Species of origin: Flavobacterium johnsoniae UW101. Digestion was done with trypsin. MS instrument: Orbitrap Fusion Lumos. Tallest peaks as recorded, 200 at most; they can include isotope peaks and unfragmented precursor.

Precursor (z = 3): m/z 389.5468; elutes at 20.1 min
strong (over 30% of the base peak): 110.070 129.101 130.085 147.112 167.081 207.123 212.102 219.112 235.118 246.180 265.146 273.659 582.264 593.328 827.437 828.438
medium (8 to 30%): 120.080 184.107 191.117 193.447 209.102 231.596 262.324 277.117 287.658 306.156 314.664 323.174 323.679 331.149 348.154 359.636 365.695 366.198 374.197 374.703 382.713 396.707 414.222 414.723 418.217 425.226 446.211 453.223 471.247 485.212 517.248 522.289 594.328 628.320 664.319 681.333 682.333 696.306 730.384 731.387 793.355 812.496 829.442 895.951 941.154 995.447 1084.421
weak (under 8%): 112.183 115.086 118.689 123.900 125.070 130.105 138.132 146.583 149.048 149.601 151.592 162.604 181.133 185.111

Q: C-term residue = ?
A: Lysine, symbol K.

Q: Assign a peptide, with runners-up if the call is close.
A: KPNPHAFEVK [0.99]

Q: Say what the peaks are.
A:
| m/z | ion |
|---|---|
| 110.070 | Imm-H |
| 120.080 | Imm-F |
| 129.101 | y1-H2O |
| 130.085 | y1-NH3 |
| 130.105 | y1-H2O isotope |
| 147.112 | y1 |
| 246.180 | y2 |
| 287.658 | b5(2+) |
| 306.156 | internal PHA |
| 314.664 | b6-NH3(2+) |
| 323.174 | b6(2+) |
| 323.679 | b6(2+) isotope |
| 348.154 | internal AFE |
| 365.695 | y6(2+) |
| 366.198 | y6(2+) isotope |
| 396.707 | b7(2+) |
| 414.222 | y7(2+) |
| 414.723 | y7(2+) isotope |
| 446.211 | internal PNPH |
| 453.223 | internal PHAF |
| 471.247 | y8(2+) |
| 485.212 | internal HAFE |
| 517.248 | internal PNPHA |
| 522.289 | y4 |
| 582.264 | internal PHAFE |
| 593.328 | y5 |
| 594.328 | y5 isotope |
| 628.320 | b6-NH3 |
| 664.319 | internal PNPHAF |
| 681.333 | internal PHAFEV |
| 682.333 | internal PHAFEV isotope |
| 730.384 | y6 |
| 731.387 | y6 isotope |
| 827.437 | y7 |
| 828.438 | y7 isotope |
| 829.442 | y7 2nd isotope |

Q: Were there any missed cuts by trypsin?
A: No.

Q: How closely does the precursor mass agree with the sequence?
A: Theory gives m/z 389.5487; the error is then -5.0 ppm.

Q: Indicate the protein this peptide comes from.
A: beta-galactosidase (Fjoh_2038, A5FIA3), residues 625 to 634.

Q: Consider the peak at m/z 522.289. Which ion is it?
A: Ion: y4. m/z: 522.289. Corresponds to the last 4 residues (FEVK), charge 1+.